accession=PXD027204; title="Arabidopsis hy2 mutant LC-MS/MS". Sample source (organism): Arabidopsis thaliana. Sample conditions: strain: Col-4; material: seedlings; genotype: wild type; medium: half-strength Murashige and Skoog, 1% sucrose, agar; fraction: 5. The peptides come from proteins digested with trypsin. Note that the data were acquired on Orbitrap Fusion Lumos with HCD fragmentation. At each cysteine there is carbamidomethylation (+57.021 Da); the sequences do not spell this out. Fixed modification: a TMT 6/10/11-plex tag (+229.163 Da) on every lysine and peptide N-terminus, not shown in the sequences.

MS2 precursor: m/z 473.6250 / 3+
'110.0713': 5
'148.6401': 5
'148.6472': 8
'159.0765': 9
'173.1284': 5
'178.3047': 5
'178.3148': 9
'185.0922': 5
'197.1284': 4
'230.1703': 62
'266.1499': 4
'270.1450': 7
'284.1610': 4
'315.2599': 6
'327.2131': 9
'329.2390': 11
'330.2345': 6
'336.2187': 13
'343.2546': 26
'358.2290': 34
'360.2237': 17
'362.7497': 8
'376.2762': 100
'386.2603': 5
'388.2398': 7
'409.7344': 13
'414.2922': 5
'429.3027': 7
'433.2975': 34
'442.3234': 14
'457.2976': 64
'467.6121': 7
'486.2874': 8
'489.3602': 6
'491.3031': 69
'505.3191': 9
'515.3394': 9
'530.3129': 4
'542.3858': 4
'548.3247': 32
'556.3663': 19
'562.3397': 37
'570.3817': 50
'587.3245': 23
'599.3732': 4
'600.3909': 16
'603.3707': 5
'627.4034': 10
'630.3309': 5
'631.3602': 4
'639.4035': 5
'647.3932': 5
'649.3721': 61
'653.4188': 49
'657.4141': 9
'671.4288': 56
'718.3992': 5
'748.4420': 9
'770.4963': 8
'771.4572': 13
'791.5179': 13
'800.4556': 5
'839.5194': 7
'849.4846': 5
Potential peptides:
  QVLTVSADK (prob. 99%)
Calculated mass: 1417.8546 Da
Share of listed intensity explained: 59%
Bonds covered: 8 of 8
Residues whose order the peaks leave open: none
Identified fragments:
'110.0713': 5 none
'148.6401': 5 none
'148.6472': 8 none
'159.0765': 9 internal SA
'173.1284': 5 none
'178.3047': 5 none
'178.3148': 9 none
'185.0922': 5 none
'197.1284': 4 none
'230.1703': 62 cleaved tag
'266.1499': 4 none
'270.1450': 7 none
'284.1610': 4 none
'315.2599': 6 none
'327.2131': 9 none
'329.2390': 11 none
'330.2345': 6 a1
'336.2187': 13 none
'343.2546': 26 none
'358.2290': 34 b1
'360.2237': 17 none
'362.7497': 8 none
'376.2762': 100 y1
'386.2603': 5 none
'388.2398': 7 none
'409.7344': 13 none
'414.2922': 5 none
'429.3027': 7 a2
'433.2975': 34 none
'442.3234': 14 none
'457.2976': 64 b2
'467.6121': 7 none
'486.2874': 8 none
'489.3602': 6 none
'491.3031': 69 y2
'505.3191': 9 none
'515.3394': 9 none
'530.3129': 4 none
'542.3858': 4 a3
'548.3247': 32 none
'556.3663': 19 none
'562.3397': 37 y3
'570.3817': 50 b3
'587.3245': 23 none
'599.3732': 4 none
'600.3909': 16 none
'603.3707': 5 none
'627.4034': 10 none
'630.3309': 5 none
'631.3602': 4 y4-H2O
'639.4035': 5 none
'647.3932': 5 none
'649.3721': 61 y4
'653.4188': 49 b4-H2O
'657.4141': 9 none
'671.4288': 56 b4
'718.3992': 5 none
'748.4420': 9 y5
'770.4963': 8 b5
'771.4572': 13 none
'791.5179': 13 none
'800.4556': 5 none
'839.5194': 7 b6-H2O
'849.4846': 5 y6